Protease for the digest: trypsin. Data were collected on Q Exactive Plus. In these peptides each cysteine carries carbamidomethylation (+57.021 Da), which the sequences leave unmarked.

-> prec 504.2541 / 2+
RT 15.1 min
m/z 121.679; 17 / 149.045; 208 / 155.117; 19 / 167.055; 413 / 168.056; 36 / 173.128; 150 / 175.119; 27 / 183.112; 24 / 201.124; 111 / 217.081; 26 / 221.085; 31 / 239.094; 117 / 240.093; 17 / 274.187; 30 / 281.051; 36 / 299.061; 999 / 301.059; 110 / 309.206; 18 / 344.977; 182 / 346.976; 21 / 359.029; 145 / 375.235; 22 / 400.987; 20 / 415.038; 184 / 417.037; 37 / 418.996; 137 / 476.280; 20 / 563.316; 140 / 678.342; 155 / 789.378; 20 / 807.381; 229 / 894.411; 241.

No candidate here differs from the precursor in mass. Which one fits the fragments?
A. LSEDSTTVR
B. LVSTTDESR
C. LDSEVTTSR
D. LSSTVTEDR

Final answer: A, LSEDSTTVR. The number of matched b and y ions is 9 for A, 2 for B, 3 for C and 4 for D.

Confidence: 99%
Assignments: a2 = 173.128, y1 = 175.119, b2-H2O = 183.112, b2 = 201.124, y2 = 274.187, y3 = 375.235, y4 = 476.280, y5 = 563.316, y6 = 678.342, y7-H2O = 789.378, y7 = 807.381, y8 = 894.411